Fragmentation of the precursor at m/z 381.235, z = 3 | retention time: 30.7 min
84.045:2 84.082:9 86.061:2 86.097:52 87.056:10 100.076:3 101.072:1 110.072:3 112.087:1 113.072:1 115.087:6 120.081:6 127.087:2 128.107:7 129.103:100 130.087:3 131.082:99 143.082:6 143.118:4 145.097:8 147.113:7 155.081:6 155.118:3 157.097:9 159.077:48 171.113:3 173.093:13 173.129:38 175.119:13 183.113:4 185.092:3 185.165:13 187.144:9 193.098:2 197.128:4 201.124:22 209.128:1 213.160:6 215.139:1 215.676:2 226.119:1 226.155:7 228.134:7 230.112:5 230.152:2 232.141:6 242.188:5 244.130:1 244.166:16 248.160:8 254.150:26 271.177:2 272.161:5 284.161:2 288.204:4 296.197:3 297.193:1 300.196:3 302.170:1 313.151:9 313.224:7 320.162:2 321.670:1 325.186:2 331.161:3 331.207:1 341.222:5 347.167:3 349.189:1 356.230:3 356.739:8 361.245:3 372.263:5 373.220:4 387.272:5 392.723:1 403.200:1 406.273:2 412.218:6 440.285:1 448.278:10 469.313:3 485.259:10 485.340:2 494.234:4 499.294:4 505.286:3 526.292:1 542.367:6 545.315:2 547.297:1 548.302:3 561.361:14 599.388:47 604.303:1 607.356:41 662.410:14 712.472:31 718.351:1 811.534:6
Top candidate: SAATVLGGLKPK
Probability correct: 0.99
Alternatives: none
PTMs: none; Chemical formula: C51H92N14O15; Theoretical neutral mass: 1140.6867 Da; Share of listed intensity explained: 57%; Cleavages seen: 10 of 11; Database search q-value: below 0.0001; Organism: Frankia alni; Stretches of unproven order: S1-A2
Peak assignments: 129.103 [y1-H2O], 131.082 [a2], 86.097 [immonium L/I], 159.077 [b2], 599.388 [y6], 712.472 [y7], 254.150 [int ATV-H2O], 244.166 [y2], 448.278 [y9-NH3++], 84.082 [immonium K-NH3], 313.151 [b4-H2O], 356.739 [y7++], 226.155 [y2-H2O], 147.113 [y1], 228.134 [int LGG], 412.218 [b5-H2O], 811.534 [y8], 542.367 [y5], 372.263 [y3], 230.112 [b3], 272.161 [int ATV], 356.230 [int GGLK], 300.196 [y6++], 130.087 [y1-NH3], 331.161 [b4], 485.340 [y4], 406.273 [y8++], 226.119 [int AAT-H2O], 244.130 [int AAT]

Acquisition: Sample organism: Frankia alni ACN14a. Sample conditions: strain: ACN14a. Protease for the digest: trypsin. Tandem mass spectra were obtained on Q Exactive.